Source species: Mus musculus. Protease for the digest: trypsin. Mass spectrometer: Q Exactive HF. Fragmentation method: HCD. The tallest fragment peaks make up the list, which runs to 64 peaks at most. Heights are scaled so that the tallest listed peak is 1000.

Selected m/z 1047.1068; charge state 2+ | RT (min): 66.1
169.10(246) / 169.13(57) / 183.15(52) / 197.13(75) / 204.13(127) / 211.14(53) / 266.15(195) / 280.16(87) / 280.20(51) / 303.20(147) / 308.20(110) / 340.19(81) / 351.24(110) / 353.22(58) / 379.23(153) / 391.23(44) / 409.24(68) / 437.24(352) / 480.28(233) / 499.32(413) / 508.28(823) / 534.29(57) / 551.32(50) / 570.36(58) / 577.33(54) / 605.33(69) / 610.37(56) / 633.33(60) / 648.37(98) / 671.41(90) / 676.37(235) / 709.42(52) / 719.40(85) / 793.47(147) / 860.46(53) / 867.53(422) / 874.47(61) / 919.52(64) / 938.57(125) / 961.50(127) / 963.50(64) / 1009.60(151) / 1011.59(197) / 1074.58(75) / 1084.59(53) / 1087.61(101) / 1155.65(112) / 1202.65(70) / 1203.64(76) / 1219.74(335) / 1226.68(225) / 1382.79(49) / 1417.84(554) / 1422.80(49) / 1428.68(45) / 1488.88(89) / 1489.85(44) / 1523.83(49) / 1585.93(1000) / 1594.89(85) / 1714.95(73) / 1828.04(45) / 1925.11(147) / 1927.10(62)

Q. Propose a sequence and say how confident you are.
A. APPIEPAPTPIAAPVTAPVVGK
Estimated probability: 0.99

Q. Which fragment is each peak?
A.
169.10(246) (b2) / 169.13(57) (internal PV-28) / 183.15(52) (internal PI-28) / 197.13(75) (internal PV) / 204.13(127) (y2) / 211.14(53) (internal PI) / 266.15(195) (b3) / 280.16(87) (unknown) / 280.20(51) (unknown) / 303.20(147) (y3) / 308.20(110) (internal PPI) / 340.19(81) (internal PIE) / 351.24(110) (a4) / 353.22(58) (internal PIAA) / 379.23(153) (b4) / 391.23(44) (unknown) / 409.24(68) (internal PTPI) / 437.24(352) (internal PPIE) / 480.28(233) (a5) / 499.32(413) (y5) / 508.28(823) (b5) / 534.29(57) (internal PPIEP) / 551.32(50) (internal PTPIAA) / 570.36(58) (y6) / 577.33(54) (a6) / 605.33(69) (b6) / 610.37(56) (y13^2+) / 633.33(60) (unknown) / 648.37(98) (a7) / 671.41(90) (y7) / 676.37(235) (b7) / 709.42(52) (y15^2+) / 719.40(85) (unknown) / 793.47(147) (y17^2+) / 860.46(53) (unknown) / 867.53(422) (y9) / 874.47(61) (b9) / 919.52(64) (unknown) / 938.57(125) (y10) / 961.50(127) (unknown) / 963.50(64) (unknown) / 1009.60(151) (y11) / 1011.59(197) (y21^2+) / 1074.58(75) (unknown) / 1084.59(53) (b11) / 1087.61(101) (unknown) / 1155.65(112) (b12) / 1202.65(70) (unknown) / 1203.64(76) (unknown) / 1219.74(335) (y13) / 1226.68(225) (b13) / 1382.79(49) (unknown) / 1417.84(554) (y15) / 1422.80(49) (b15) / 1428.68(45) (unknown) / 1488.88(89) (y16) / 1489.85(44) (unknown) / 1523.83(49) (b16) / 1585.93(1000) (y17) / 1594.89(85) (b17) / 1714.95(73) (unknown) / 1828.04(45) (y19) / 1925.11(147) (y20) / 1927.10(62) (unknown)

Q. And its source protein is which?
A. Titin (Ttn, A2ASS6), residues 12824 to 12845.

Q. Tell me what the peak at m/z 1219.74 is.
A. The ion y13 gives the peak at m/z 1219.74; it corresponds to the last 13 residues (PIAAPVTAPVVGK), charge 1+.

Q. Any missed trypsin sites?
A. None were missed.